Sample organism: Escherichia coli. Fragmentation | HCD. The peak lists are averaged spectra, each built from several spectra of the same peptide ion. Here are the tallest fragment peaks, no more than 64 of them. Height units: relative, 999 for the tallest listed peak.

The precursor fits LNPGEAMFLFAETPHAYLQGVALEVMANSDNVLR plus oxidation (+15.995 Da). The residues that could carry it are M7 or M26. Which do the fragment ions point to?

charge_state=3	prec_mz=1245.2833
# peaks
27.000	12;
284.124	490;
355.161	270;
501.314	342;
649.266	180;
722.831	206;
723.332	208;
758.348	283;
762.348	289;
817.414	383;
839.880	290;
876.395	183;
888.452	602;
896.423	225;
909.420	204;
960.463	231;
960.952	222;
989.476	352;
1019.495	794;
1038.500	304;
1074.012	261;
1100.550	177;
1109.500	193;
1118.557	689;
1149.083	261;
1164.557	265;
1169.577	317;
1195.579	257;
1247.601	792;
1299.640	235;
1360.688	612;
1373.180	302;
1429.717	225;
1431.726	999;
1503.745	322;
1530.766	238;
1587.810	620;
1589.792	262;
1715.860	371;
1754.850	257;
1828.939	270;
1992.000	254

Localized to M7: LNPGEAM[Oxidation]FLFAETPHAYLQGVALEVMANSDNVLR. Compatible with y9 at 1019.495, y11 at 1247.601 and y13 at 1431.726: M7. Not compatible: M26.

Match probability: 99%
Ion assignments: 284.124 [internal PGE], 355.161 [internal PGEA], 501.314 [y4], 649.266 [internal PGEAM[Oxidation]F], 817.414 [y7], 876.395 [b8], 888.452 [y8], 989.476 [b9], 1019.495 [y9], 1074.012 [b19^2+], 1100.550 [y20^2+], 1118.557 [y10], 1149.083 [y21^2+], 1169.577 [y32^3+], 1247.601 [y11], 1299.640 [y24^2+], 1360.688 [y12], 1373.180 [y25^2+], 1429.717 [y26^2+], 1431.726 [y13], 1530.766 [y14], 1587.810 [y15], 1715.860 [y16], 1828.939 [y17], 1992.000 [y18]